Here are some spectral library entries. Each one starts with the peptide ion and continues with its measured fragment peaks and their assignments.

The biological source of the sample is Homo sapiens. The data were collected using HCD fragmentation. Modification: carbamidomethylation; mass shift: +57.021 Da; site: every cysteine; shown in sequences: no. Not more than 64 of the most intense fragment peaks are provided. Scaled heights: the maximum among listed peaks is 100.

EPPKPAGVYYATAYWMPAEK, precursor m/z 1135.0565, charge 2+
-----
m/z 126.055 intensité 5
m/z 129.102 intensité 36 [y1-H2O+]
m/z 136.075 intensité 10 [imm Y]
m/z 138.055 intensité 10
m/z 141.102 intensité 3 [int. PA-CO]
m/z 147.112 intensité 6 [y1+]
m/z 159.091 intensité 17 [imm W]
m/z 168.065 intensité 6
m/z 169.097 intensité 10 [int. PA]
m/z 175.118 intensité 5
m/z 181.097 intensité 9
m/z 199.107 intensité 14 [a2+]
m/z 204.086 intensité 17
m/z 209.091 intensité 12 [b2-H2O+]
m/z 226.154 intensité 89 [int. PK]
m/z 227.102 intensité 6 [b2+]
m/z 240.133 intensité 4
m/z 258.144 intensité 8 [y2-H2O+]
m/z 276.155 intensité 10 [y2+]
m/z 298.139 intensité 15 [int. PAE]
m/z 306.144 intensité 9 [b3-H2O+]
m/z 316.151 intensité 3
m/z 323.207 intensité 15 [int. PPK]
m/z 324.156 intensité 3 [b3+]
m/z 325.186 intensité 6 [int. PAGV]
m/z 347.191 intensité 5 [y3+]
m/z 426.233 intensité 6 [y4-H2O+]
m/z 444.244 intensité 100 [y4+]
m/z 488.253 intensité 3 [int. PAGVY]
m/z 550.337 intensité 4 [int. PKPAGV]
m/z 575.284 intensité 19 [y5+]
m/z 602.327 intensité 6 [b6-H2O+]
m/z 655.330 intensité 5
m/z 758.419 intensité 4 [b8-H2O+]
m/z 761.364 intensité 10 [y6+]
m/z 909.935 intensité 3
m/z 921.479 intensité 3 [b9-H2O+]
m/z 924.427 intensité 6 [y7+]
m/z 995.455 intensité 4 [y8+]
m/z 1022.008 intensité 4 [y18++]
m/z 1022.514 intensité 6 [y18++ 13C]
m/z 1057.495 intensité 4
m/z 1070.531 intensité 11 [y19++]
m/z 1071.031 intensité 23 [y19++ 13C]
m/z 1096.522 intensité 4 [y9+]
m/z 1126.047 intensité 17 [precursor-H2O++]
m/z 1126.548 intensité 44 [precursor-NH3++]
m/z 1167.545 intensité 4 [y10+]
m/z 1276.618 intensité 5
m/z 1327.672 intensité 4 [b13-H2O+]
m/z 1328.673 intensité 4 [b13-H2O+ 13C]
m/z 1330.615 intensité 4 [y11+]
m/z 1374.615 intensité 4
m/z 1490.734 intensité 5 [b14-H2O+]
m/z 1493.677 intensité 5 [y12+]
m/z 1494.682 intensité 6 [y12+ 13C]
m/z 1600.763 intensité 3
m/z 1649.769 intensité 3 [y14+]
m/z 1650.750 intensité 5
m/z 1696.799 intensité 3
m/z 1808.833 intensité 4 [b16-NH3+]
m/z 1817.862 intensité 15 [y16+]
m/z 1818.856 intensité 19 [y16+ 13C]
m/z 1826.833 intensité 3
-----
Match confidence: firm

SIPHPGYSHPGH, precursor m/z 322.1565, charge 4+
-----
m/z 110.071 intensité 49 [imm H]
m/z 120.081 intensité 4
m/z 127.087 intensité 3 [int. PG-CO]
m/z 128.107 intensité 12
m/z 136.075 intensité 6 [imm Y]
m/z 138.066 intensité 2 [y1-H2O+]
m/z 155.081 intensité 10 [int. PG]
m/z 156.076 intensité 36 [y1+]
m/z 158.092 intensité 2
m/z 162.102 intensité 15
m/z 166.061 intensité 33
m/z 173.128 intensité 100 [a2+]
m/z 175.119 intensité 10
m/z 190.097 intensité 8
m/z 193.097 intensité 2
m/z 195.087 intensité 2 [y2-H2O+]
m/z 197.103 intensité 2 [int. SH-CO]
m/z 201.123 intensité 8 [b2+]
m/z 207.124 intensité 18 [int. PH-CO]
m/z 213.098 intensité 12 [y2+]
m/z 217.108 intensité 2
m/z 224.108 intensité 2 [y4++]
m/z 225.098 intensité 2 [int. SH]
m/z 235.119 intensité 75 [int. PH]
m/z 274.130 intensité 4
m/z 284.465 intensité 2 [y8+++]
m/z 287.149 intensité 2
m/z 290.149 intensité 2
m/z 292.141 intensité 3 [y3-H2O+]
m/z 301.419 intensité 1
m/z 305.159 intensité 8
m/z 310.150 intensité 49 [y3+]
m/z 318.145 intensité 4 [int. PGY]
m/z 324.146 intensité 2
m/z 330.151 intensité 10 [y9+++]
m/z 362.501 intensité 6 [y10+++]
m/z 377.666 intensité 3 [y7++]
m/z 387.165 intensité 3
m/z 388.163 intensité 2 [int. YSH]
m/z 403.190 intensité 2
m/z 405.177 intensité 4 [int. PGYS]
m/z 417.187 intensité 6 [y8-H2O++]
m/z 426.193 intensité 45 [y8++]
m/z 429.196 intensité 3 [y4-H2O+]
m/z 445.183 intensité 5 [int. GYSH]
m/z 447.208 intensité 2 [y4+]
m/z 485.716 intensité 3 [y9-H2O++]
m/z 494.723 intensité 1 [y9++]
m/z 496.227 intensité 3
m/z 514.241 intensité 9
m/z 516.237 intensité 1
m/z 524.221 intensité 7
m/z 534.241 intensité 7 [y5+]
m/z 542.235 intensité 17 [int. PGYSH]
m/z 617.268 intensité 2
m/z 639.286 intensité 2 [int. PHPGYS]
m/z 651.303 intensité 2
m/z 679.296 intensité 2 [y6-H2O+]
m/z 696.308 intensité 5
m/z 697.306 intensité 9 [y6+]
m/z 714.319 intensité 3
m/z 736.307 intensité 2
m/z 754.324 intensité 25 [y7+]
m/z 851.380 intensité 3 [y8+]
-----
Match confidence: firm

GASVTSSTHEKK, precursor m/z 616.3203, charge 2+
-----
m/z 129.066 intensité 7 [b2+]
m/z 129.103 intensité 16 [y1-H2O+]
m/z 130.086 intensité 5 [y1-NH3+]
m/z 147.113 intensité 14 [y1+]
m/z 159.113 intensité 13 [int. SV-CO]
m/z 171.077 intensité 3
m/z 173.129 intensité 3 [int. VT-CO]
m/z 187.109 intensité 6 [int. SV]
m/z 198.088 intensité 15 [b3-H2O+]
m/z 201.124 intensité 6 [int. VT]
m/z 216.099 intensité 28 [b3+]
m/z 240.136 intensité 5
m/z 252.135 intensité 3
m/z 269.162 intensité 20
m/z 270.109 intensité 12
m/z 275.209 intensité 14 [y2+]
m/z 287.172 intensité 8
m/z 288.120 intensité 10
m/z 294.150 intensité 5
m/z 297.157 intensité 24 [b4-H2O+]
m/z 323.173 intensité 9
m/z 341.183 intensité 10
m/z 369.176 intensité 5
m/z 398.204 intensité 6 [b5-H2O+]
m/z 404.250 intensité 6 [y3+]
m/z 416.216 intensité 5 [b5+]
m/z 441.298 intensité 12
m/z 459.239 intensité 13 [y8++]
m/z 464.227 intensité 3
m/z 488.231 intensité 9
m/z 508.775 intensité 11 [y9++]
m/z 514.230 intensité 3
m/z 541.312 intensité 8 [y4+]
m/z 542.223 intensité 7
m/z 543.285 intensité 10 [y10-H2O++]
m/z 552.289 intensité 27 [y10++]
m/z 575.780 intensité 3
m/z 598.303 intensité 3
m/z 598.788 intensité 9
m/z 603.259 intensité 9
m/z 607.313 intensité 18 [precursor-H2O++]
m/z 607.806 intensité 10 [precursor-NH3++]
m/z 608.286 intensité 6
m/z 642.360 intensité 7 [y5+]
m/z 643.269 intensité 6
m/z 725.359 intensité 5
m/z 729.396 intensité 11 [y6+]
m/z 751.405 intensité 7
m/z 771.365 intensité 8
m/z 782.381 intensité 19
m/z 789.361 intensité 11
m/z 810.367 intensité 9 [b9-H2O+]
m/z 816.421 intensité 37 [y7+]
m/z 828.378 intensité 6 [b9+]
m/z 846.380 intensité 37
m/z 881.451 intensité 6
m/z 899.461 intensité 8 [y8-H2O+]
m/z 917.472 intensité 100 [y8+]
m/z 945.449 intensité 6
m/z 957.438 intensité 8 [b10+]
m/z 958.428 intensité 3
m/z 1016.542 intensité 11 [y9+]
m/z 1085.533 intensité 9 [b11+]
m/z 1103.567 intensité 10 [y10+]
-----
Match confidence: firm

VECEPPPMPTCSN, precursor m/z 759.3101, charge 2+
-----
m/z 110.072 intensité 5
m/z 120.081 intensité 9
m/z 129.102 intensité 18
m/z 130.086 intensité 6
m/z 133.043 intensité 22 [imm C(cam)]
m/z 133.061 intensité 8 [y1+]
m/z 136.076 intensité 9
m/z 140.029 intensité 5
m/z 147.113 intensité 22
m/z 147.911 intensité 5
m/z 169.097 intensité 6
m/z 183.112 intensité 10
m/z 184.891 intensité 5
m/z 186.087 intensité 6
m/z 187.108 intensité 9
m/z 197.129 intensité 8
m/z 199.108 intensité 6 [int. PT]
m/z 201.123 intensité 29 [a2+]
m/z 216.098 intensité 9
m/z 220.094 intensité 12 [y2+]
m/z 229.118 intensité 29 [b2+]
m/z 235.111 intensité 6
m/z 244.094 intensité 7
m/z 248.069 intensité 5 [int. CS]
m/z 272.069 intensité 8 [int. EC-H2O]
m/z 290.080 intensité 20 [int. EC]
m/z 298.140 intensité 11
m/z 309.193 intensité 11
m/z 359.140 intensité 7 [int. PTC]
m/z 380.124 intensité 26 [y3+]
m/z 387.134 intensité 25 [int. CEP]
m/z 389.150 intensité 19 [b3+]
m/z 395.210 intensité 6
m/z 412.218 intensité 8
m/z 417.162 intensité 8
m/z 423.205 intensité 43 [int. PPPM]
m/z 427.182 intensité 9
m/z 446.171 intensité 8 [int. PTCS]
m/z 478.283 intensité 6
m/z 561.198 intensité 11 [y5-NH3+]
m/z 578.225 intensité 100 [y5+]
m/z 603.300 intensité 7
m/z 615.240 intensité 7 [b5+]
m/z 709.254 intensité 7 [y6+]
m/z 712.294 intensité 6 [b6+]
m/z 763.302 intensité 6
m/z 772.383 intensité 17
m/z 806.311 intensité 22 [y7+]
m/z 827.427 intensité 20
m/z 885.364 intensité 6 [y8-H2O+]
m/z 903.368 intensité 46 [y8+]
m/z 909.928 intensité 22
m/z 940.381 intensité 32 [b8+]
m/z 973.431 intensité 31
m/z 1000.418 intensité 58 [y9+]
m/z 1187.551 intensité 8
m/z 1268.371 intensité 8
-----
Match confidence: firm

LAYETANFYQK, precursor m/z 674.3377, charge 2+
-----
m/z 119.050 intensité 3
m/z 120.082 intensité 3 [imm F]
m/z 129.103 intensité 12 [y1-H2O+]
m/z 130.088 intensité 10 [y1-NH3+]
m/z 136.077 intensité 100 [imm Y]
m/z 142.237 intensité 2
m/z 144.053 intensité 2
m/z 147.114 intensité 11 [y1+]
m/z 157.125 intensité 2
m/z 157.135 intensité 32 [a2+]
m/z 175.120 intensité 2
m/z 177.084 intensité 2
m/z 181.099 intensité 2
m/z 185.131 intensité 28 [b2+]
m/z 199.812 intensité 2
m/z 202.088 intensité 5
m/z 204.492 intensité 3
m/z 207.115 intensité 6 [int. AY-CO]
m/z 210.081 intensité 10
m/z 213.089 intensité 2
m/z 214.854 intensité 2
m/z 232.064 intensité 27
m/z 235.110 intensité 4 [int. AY]
m/z 257.163 intensité 4 [y2-H2O+]
m/z 258.148 intensité 16 [y2-NH3+]
m/z 265.096 intensité 3
m/z 265.121 intensité 32 [int. YE-CO]
m/z 266.120 intensité 2
m/z 275.175 intensité 4 [y2+]
m/z 283.148 intensité 2
m/z 292.132 intensité 4 [int. YQ]
m/z 293.115 intensité 23 [int. YE]
m/z 303.173 intensité 6
m/z 336.134 intensité 6
m/z 348.196 intensité 5 [b3+]
m/z 376.153 intensité 4
m/z 403.204 intensité 3
m/z 438.240 intensité 21 [y3+]
m/z 442.930 intensité 3
m/z 546.230 intensité 3
m/z 579.259 intensité 4
m/z 585.309 intensité 13 [y4+]
m/z 682.317 intensité 3
m/z 699.346 intensité 23
m/z 770.394 intensité 24 [y6+]
m/z 871.442 intensité 56 [y7+]
m/z 982.470 intensité 9 [y8-H2O+]
m/z 1000.487 intensité 20 [y8+]
m/z 1163.543 intensité 16 [y9+]
m/z 1234.578 intensité 4 [y10+]
-----
Match confidence: firm